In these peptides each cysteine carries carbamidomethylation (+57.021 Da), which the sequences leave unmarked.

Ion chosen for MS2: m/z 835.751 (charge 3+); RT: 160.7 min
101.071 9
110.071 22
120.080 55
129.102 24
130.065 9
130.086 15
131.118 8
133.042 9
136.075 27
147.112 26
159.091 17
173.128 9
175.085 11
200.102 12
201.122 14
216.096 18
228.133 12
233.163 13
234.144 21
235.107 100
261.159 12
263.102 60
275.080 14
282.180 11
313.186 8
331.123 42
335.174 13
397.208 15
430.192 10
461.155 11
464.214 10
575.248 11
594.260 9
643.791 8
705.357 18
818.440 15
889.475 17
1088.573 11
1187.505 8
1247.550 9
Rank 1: TNDVAGDGTTTATVLAQAILQEGMK, probability 0.90
Modifications: none
Matched intensity: 36%
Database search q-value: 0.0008
Observed mass: 2504.231 Da
Order not shown by the fragments: T1-N2, A5-L15, A16-Q17, L20-Q21, G23-M24
Fragment assignments:
* 147.11 = y1
* 335.17 = y3
* 464.21 = y4
* 705.36 = y6
* 818.44 = y7
* 889.48 = y8
* 1088.57 = y10
* 216.10 = b2
* 331.12 = b3
* 430.19 = b4
* 129.10 = y1-H2O
* 130.09 = y1-NH3
* 575.25 = y5-NH3
* 1187.51 = b13-H2O
* 228.13 = int(VAG)
* 313.19 = int(LAQ)
* 101.07 = imm(Q)

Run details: Protease for the digest: trypsin. Instrument: Q Exactive; fragmentation: HCD.